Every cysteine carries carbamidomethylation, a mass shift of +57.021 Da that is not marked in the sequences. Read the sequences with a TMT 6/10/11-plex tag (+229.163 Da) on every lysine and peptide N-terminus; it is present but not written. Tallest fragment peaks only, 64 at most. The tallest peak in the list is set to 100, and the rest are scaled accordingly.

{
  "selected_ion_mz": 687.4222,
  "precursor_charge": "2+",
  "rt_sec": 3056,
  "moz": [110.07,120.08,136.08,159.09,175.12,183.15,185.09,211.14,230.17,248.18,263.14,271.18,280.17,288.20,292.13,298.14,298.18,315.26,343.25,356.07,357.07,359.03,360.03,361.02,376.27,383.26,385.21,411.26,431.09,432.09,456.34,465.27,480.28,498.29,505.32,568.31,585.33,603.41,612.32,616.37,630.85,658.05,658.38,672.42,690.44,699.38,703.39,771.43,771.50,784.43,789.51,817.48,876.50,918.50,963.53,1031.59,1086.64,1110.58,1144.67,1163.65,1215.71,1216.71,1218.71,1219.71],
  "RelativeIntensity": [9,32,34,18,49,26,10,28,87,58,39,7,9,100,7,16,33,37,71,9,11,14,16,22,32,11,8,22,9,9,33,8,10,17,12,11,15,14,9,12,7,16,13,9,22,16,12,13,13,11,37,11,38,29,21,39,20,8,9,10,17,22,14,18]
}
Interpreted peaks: 288.20 y2; 230.17 whole tag; 343.25 b1; 175.12 y1; 1031.59 y9; 789.51 b5; 315.26 a1; 456.34 b2; 120.08 F immonium; 918.50 y8; 690.44 b4; 1086.64 b8; 298.14 int(PAE); 585.33 y5; 603.41 b3; 771.50 b5-H2O; 771.43 y7; 568.31 y5-NH3; 672.42 b4-H2O; 271.18 y2-NH3
Best hit: IIFSVPAEIR
P(correct): 0.99
Monoisotopic mass: 1372.8281 Da | Backbone bonds with an ion: 7 of 9 | From protein: MFS transporter (DQK91_10330, A0A6P1ZFN3) | Precursor neutral mass: 1372.830 Da | Stretches of unproven order: P6-E8

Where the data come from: The analysed material came from Oceanidesulfovibrio marinus. Recorded for this sample: run type: fraction series; strain: CS1; material: cells. The protease used was trypsin. MS/MS on Q Exactive Plus, fragmentation by HCD.